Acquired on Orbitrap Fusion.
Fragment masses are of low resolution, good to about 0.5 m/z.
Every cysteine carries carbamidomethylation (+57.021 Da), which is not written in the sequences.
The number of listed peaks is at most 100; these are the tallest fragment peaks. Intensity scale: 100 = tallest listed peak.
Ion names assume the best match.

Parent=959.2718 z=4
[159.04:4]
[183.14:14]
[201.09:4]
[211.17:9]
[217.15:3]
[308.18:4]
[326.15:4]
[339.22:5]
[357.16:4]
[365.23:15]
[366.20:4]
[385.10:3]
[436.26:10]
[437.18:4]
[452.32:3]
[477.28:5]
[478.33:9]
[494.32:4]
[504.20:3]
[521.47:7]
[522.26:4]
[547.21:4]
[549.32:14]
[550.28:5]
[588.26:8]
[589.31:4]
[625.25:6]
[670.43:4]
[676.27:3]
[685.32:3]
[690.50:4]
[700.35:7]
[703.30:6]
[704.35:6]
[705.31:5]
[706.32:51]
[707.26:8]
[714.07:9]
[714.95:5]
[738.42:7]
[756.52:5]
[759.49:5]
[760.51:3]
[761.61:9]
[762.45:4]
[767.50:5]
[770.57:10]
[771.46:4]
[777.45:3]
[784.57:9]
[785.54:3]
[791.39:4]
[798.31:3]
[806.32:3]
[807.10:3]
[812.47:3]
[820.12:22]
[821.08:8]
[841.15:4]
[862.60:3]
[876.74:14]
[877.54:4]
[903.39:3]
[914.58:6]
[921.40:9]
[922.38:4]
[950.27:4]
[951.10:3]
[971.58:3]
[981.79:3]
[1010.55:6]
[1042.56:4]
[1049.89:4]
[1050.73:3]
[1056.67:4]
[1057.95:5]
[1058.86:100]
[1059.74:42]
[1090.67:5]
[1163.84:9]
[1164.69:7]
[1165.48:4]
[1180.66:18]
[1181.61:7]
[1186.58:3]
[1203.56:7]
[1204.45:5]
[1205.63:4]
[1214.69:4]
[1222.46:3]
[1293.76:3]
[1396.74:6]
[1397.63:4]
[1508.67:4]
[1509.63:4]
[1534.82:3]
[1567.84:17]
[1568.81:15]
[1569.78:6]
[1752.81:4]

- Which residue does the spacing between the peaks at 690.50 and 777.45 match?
  For a gap of 86.95, the match is serine (S), with residue mass 87.03.

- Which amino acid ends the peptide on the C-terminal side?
  Lysine, i.e. K.

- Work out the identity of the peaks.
  - y3 +PLK[+8.0142], 365.23
- y4 +L, 478.33
- y6 +IV, 690.50
- y7 +S, 777.45
- y8 +H, 914.58
- y9 +Q, 1042.56
- y11 +TA, 1214.69
- y14 +PQQ, 1567.84
- y14^2, 784.57
- y19^2, 1058.86
- y19^3, 706.32
- y21^2 +PL, 1163.84
- b2 +LS, 201.09
- b8, 806.32
- b9 +D, 921.40
- b12 +PFG, 1222.46
- b15 +TGQ, 1508.67
- b27^2, 1396.74
- y7-H2O, 759.49
- b4-H2O, 357.16
- b5-H2O, 504.20
- b7-NH3, 676.27
- b9-H2O, 903.39
- b2-H2O or y3^2, 183.14
- y3 iso1, 366.20
- b9 iso1, 922.38
- b15 iso1, 1509.63
- y14 iso1, 1568.81

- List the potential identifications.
  LSSSFGNLDPFGTGQPLPPLQIPQQTAQHSIVLPLK[+8.0142]
P(correct): 99%